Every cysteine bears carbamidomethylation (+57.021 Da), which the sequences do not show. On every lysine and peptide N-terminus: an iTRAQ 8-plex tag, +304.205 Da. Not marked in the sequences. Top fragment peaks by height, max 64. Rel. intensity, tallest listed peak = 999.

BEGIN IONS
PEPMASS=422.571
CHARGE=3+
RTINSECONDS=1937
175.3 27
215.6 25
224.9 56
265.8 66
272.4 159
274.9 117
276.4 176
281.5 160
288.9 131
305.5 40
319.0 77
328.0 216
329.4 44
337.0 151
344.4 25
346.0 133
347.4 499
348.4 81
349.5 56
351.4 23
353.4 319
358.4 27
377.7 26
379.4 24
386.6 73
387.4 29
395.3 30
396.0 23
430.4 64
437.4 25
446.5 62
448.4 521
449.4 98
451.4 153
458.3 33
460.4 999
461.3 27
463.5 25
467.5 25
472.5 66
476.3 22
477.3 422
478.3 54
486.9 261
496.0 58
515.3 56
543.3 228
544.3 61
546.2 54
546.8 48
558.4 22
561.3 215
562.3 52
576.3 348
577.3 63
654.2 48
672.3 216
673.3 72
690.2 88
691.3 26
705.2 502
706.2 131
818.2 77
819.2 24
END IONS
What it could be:
  N(deam)GVELTATR | firm
Intensity explained: 70%
Backbone bonds with an ion: 6 of 8
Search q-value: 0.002
Order taken from the database: N1-G2, T8-R9
Assignments:
- y2, 276.4
- y3, 347.4
- y4, 448.4
- y5, 561.3
- y5(2+), 281.5
- y6, 690.2
- y6(2+), 346.0
- y7(2+), 395.3
- b2, 477.3
- b3, 576.3
- b3(2+), 288.9
- b4, 705.2
- b4(2+), 353.4
- b6(2+), 460.4
- y5-H2O, 543.3
- b6-H2O(2+), 451.4
- b7-H2O(2+), 486.9
- y4+i, 449.4
- b2+i, 478.3
- y5-H2O+i, 544.3
- y5+i, 562.3
- b3+i, 577.3
- y6+i, 691.3
- b4+i, 706.2

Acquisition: The biological source of the sample is Rattus rattus. Experimental condition: material: INS-1E insulinoma cells; strain: INS-1E. The proteins had been digested by trypsin. The spectra come from LTQ Orbitrap Velos, and fragmentation was by CID. Expect fragment mass errors of up to 0.5 m/z.